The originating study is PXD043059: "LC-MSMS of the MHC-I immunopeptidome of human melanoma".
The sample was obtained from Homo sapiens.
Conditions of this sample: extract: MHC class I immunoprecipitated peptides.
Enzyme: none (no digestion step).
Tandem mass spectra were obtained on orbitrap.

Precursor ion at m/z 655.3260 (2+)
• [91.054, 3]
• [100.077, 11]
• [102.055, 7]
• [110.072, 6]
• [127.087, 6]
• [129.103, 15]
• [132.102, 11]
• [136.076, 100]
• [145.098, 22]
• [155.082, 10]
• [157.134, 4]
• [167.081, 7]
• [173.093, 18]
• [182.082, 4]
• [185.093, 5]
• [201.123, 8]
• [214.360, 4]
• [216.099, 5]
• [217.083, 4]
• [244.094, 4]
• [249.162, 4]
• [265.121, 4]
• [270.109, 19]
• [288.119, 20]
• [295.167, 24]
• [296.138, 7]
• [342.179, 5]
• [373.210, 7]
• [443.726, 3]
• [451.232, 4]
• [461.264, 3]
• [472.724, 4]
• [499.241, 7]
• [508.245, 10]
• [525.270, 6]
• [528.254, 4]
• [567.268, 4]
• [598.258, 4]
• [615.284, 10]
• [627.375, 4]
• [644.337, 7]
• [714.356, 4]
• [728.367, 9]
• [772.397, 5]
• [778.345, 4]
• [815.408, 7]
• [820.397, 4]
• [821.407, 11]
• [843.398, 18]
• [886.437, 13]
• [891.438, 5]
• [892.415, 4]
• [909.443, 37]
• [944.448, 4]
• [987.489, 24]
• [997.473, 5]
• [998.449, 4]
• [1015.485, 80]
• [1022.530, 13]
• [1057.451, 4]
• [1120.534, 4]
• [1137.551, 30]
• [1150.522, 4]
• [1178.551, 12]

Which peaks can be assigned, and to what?
E immonium = 102.06, y1+ = 132.10, Y immonium = 136.08, a2+ = 145.10, b2-H2O+ = 155.08, b2+ = 173.09, int(IS) = 201.12, int(NE-CO) = 216.10, int(TD) = 217.08, int(NE) = 244.09, b3-H2O+ = 270.11, b3+ = 288.12, y2+ = 295.17, b8++ = 443.73, b9-H2O++ = 499.24, b9++ = 508.25, int(RQNE) = 528.25, b6+ = 644.34, b7+ = 772.40, b8+ = 886.44, y7-H2O+ = 891.44, y7-NH3+ = 892.42, y7+ = 909.44, a9+ = 987.49, b9-H2O+ = 997.47, b9-NH3+ = 998.45, b9+ = 1015.49, y8+ = 1022.53, y9-NH3+ = 1120.53, y9+ = 1137.55, b10+ = 1178.55

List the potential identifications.
#1 ATDISRQNEYL: 0.99

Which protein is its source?
High affinity 3',5'-cyclic-AMP phosphodiesterase 7A (PDE7A, Q13946), residues 320 to 330.

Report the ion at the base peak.
Peak m/z 136.076 -> Y immonium: the immonium ion of tyrosine.

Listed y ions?
y1, y2, y7, y8 and y9.